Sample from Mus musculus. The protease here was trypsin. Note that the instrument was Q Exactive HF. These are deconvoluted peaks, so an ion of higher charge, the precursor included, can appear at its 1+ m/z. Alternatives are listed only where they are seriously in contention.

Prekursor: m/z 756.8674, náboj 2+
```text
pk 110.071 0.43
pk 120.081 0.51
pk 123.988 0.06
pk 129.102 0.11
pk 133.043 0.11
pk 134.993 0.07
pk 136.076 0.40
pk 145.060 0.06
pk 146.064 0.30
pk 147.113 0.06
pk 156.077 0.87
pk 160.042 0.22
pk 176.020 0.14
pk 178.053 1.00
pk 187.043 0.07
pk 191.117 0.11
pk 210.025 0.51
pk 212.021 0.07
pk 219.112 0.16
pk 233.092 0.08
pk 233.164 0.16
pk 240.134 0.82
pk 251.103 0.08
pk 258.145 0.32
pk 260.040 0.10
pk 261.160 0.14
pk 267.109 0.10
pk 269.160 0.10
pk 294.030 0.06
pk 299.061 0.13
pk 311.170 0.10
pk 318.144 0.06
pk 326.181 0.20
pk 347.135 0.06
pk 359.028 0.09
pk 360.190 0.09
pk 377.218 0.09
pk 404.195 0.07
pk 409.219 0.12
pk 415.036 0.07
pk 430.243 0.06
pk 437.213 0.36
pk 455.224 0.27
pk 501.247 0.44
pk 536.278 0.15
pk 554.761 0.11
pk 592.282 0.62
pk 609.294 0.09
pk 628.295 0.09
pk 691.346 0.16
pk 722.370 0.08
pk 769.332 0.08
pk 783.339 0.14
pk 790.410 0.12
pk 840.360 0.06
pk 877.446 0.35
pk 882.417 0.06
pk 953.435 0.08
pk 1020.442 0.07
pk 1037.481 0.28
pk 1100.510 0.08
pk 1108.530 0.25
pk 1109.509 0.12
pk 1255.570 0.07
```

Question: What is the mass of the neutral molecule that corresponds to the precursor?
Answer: Subtract 1.00728 from the m/z and multiply the result by 2: 1511.720 Da.

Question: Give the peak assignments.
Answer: [(156.077, "y1"), (269.160, "y2"), (326.181, "y3"), (455.224, "y4"), (592.282, "y5"), (691.346, "y6"), (790.410, "y7"), (877.446, "y8"), (1037.481, "y9"), (554.761, "y10^2+"), (628.295, "y11^2+"), (145.060, "b2"), (258.145, "b3"), (437.213, "y4-H2O"), (240.134, "b3-H2O"), (191.117, "internal FA-CO"), (219.112, "internal FA"), (233.164, "internal LF-CO"), (261.160, "internal LF"), (267.109, "internal HE"), (347.135, "internal C[Carbamidomethyl]SV"), (110.071, "immonium H"), (120.081, "immonium F"), (133.043, "immonium C(cam)")]

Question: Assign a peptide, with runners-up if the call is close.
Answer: GSLFAC[Carbamidomethyl]SVVHEGLH
ID confidence: firm
Lower-ranked matches: -

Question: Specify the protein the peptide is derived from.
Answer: Ig-like domain-containing protein (Q9D8L4), residues 446 to 459; it is shared, with other genes numbering 3.

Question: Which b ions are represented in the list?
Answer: b2 and b3.